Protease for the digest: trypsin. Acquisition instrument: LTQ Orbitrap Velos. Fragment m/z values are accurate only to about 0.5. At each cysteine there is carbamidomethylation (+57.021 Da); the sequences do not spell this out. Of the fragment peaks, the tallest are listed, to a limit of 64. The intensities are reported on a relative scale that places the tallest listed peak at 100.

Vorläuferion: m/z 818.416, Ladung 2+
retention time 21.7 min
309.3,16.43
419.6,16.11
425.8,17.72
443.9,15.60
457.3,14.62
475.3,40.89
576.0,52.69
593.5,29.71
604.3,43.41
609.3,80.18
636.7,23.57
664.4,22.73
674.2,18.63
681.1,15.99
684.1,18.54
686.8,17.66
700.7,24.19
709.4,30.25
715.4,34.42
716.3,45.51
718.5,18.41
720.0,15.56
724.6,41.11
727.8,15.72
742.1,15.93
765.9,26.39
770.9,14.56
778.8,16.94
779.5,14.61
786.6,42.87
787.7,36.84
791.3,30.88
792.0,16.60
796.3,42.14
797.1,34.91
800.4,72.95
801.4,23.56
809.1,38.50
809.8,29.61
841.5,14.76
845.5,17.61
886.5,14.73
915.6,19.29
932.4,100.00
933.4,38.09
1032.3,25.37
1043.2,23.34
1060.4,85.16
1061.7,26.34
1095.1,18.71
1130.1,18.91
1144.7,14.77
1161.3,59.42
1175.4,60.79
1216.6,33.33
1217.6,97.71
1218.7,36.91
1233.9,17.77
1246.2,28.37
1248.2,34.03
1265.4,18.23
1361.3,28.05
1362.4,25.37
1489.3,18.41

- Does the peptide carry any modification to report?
  No.

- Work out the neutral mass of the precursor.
  The value is 1634.817 Da, the product of (m/z − 1.00728) and 2.

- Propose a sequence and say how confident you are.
  TSSNADKSLQESLQK
P(correct): 99%

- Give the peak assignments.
  475.3: y4 | 604.3: y5 | 845.5: y7 | 932.4: y8 | 1060.4: y9 | 1175.4: y10 | 724.6: y13++ | 576.0: b6 | 791.3: b8 | 1032.3: b10 | 1161.3: b11 | 1248.2: b12 | 1361.3: b13 | 443.9: b5-NH3 | 681.1: y12++ or b13++ | 809.1: p-H2O++ | 933.4: y8 isotope | 1362.4: b13 isotope

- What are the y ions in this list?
  y4, y5, y7, y8, y9, y10 and y13.

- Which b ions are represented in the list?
  b6, b8, b10, b11, b12 and b13.

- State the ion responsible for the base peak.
  m/z 932.4 is y8: the last 8 residues (SLQESLQK), charge 1+.

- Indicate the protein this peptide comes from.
  Rho-associated protein kinase 1 (ROCK1, Q13464), residues 416 to 430.